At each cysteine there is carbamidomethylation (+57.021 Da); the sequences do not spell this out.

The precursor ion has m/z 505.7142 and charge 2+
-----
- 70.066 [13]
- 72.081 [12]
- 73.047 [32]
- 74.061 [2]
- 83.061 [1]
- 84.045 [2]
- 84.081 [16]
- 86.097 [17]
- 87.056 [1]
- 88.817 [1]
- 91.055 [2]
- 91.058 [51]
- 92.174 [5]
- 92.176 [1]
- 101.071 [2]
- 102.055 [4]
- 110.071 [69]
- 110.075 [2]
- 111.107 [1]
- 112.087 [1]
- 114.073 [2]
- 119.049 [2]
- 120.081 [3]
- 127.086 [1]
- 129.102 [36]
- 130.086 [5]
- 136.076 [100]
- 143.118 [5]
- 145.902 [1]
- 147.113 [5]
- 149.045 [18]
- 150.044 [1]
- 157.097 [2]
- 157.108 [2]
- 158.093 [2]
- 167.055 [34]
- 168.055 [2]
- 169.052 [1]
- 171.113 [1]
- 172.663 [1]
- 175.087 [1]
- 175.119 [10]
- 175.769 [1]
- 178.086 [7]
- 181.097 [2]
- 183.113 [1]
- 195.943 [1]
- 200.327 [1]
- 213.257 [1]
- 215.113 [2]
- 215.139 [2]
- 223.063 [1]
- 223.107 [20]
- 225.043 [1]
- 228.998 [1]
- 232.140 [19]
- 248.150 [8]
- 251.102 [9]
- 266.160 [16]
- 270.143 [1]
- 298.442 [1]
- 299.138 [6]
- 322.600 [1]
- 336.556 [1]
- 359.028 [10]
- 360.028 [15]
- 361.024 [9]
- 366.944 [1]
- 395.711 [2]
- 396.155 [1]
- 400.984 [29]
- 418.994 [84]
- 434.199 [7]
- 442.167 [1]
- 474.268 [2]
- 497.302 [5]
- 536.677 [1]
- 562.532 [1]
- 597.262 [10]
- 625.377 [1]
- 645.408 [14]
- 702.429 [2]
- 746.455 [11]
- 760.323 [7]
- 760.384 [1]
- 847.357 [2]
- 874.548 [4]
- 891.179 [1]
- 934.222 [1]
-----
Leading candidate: YSYYSDGR
Probability correct: 99%
Next best: none in contention
Modified residues: none
Elemental formula: C45H59N11O16
Monoisotopic mass: 1009.4141 Da
Error: -0.3 ppm
Intensity explained: 25%
Bond coverage: 6 of 7
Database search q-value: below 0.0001
Source protein: Exported protein (VSAL_II0969, B6ESN2)
Position in protein: 181-188
Protein's organism: Aliivibrio salmonicida
Measured neutral mass: 1009.414 Da
Order not fixed by the main ion series: S5-D6
Ions assigned:
175.119 y1
232.140 y2
434.199 y4
597.262 y5
299.138 y5++
760.323 y6
847.357 y7
251.102 b2
157.108 y1-H2O
158.093 y1-NH3
215.113 y2-NH3
396.155 b3-H2O
223.107 a2
112.087 imm(R-NH3)
136.076 imm(Y)

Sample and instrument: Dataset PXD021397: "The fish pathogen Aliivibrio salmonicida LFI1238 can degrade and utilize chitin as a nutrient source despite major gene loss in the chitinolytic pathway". Organism of origin: Aliivibrio salmonicida LFI1238. Sample conditions: strain: LFI1238; medium: minimal medium with 1% beta-chitin as sole carbon source; time: mid-exponential phase. Enzymatic digestion was performed using trypsin. These are HCD spectra acquired on Q Exactive.